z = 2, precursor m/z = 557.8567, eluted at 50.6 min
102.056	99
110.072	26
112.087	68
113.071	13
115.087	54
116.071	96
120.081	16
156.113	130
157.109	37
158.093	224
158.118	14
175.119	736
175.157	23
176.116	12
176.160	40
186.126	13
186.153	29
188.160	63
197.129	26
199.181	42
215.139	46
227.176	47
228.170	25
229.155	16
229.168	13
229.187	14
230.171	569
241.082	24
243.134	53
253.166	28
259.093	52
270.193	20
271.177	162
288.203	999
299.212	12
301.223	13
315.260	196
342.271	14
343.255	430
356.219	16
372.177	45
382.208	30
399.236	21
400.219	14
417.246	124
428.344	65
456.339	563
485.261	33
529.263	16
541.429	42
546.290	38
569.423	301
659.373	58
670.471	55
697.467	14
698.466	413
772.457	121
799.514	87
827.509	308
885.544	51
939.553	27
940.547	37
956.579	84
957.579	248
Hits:
- (+229.16)-LLIEELR | toss-up
- (+229.16)-LILEELR | toss-up
The I/L forms fit the peaks equally well.
Fragment assignments (first sequence): 102.056: imm(E) | 112.087: imm(R-NH3) | 157.109: y1-H2O | 158.093: y1-NH3 | 175.119: y1 | 199.181: internal LI-CO | 215.139: internal IE-CO | 227.176: internal LI | 230.171: whole tag | 241.082: internal EE-H2O | 243.134: internal IE | 259.093: internal EE | 270.193: y2-H2O | 271.177: y2-NH3 | 288.203: y2 | 315.260: a1 | 343.255: b1 | 356.219: internal LIE | 372.177: internal IEE | 399.236: y3-H2O | 400.219: y3-NH3 | 417.246: y3 | 428.344: a2 | 456.339: b2 | 485.261: internal LIEE | 529.263: y4-NH3 | 541.429: a3 | 546.290: y4 | 569.423: b3 | 659.373: y5 | 670.471: a4 | 698.466: b4 | 772.457: y6 | 799.514: a5 | 827.509: b5

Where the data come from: Species sampled: Mus musculus. Experimental condition: strain: C57BL/6 background; material: tibialis anterior muscle; health: mixed: healthy and Duchenne muscular dystrophy models; multiplexed genotypes: wild type, mdx, mdx52 (3 mice each); fraction: IEF fraction 48. The sample was digested using trypsin. MS/MS on Q Exactive, fragmentation by HCD.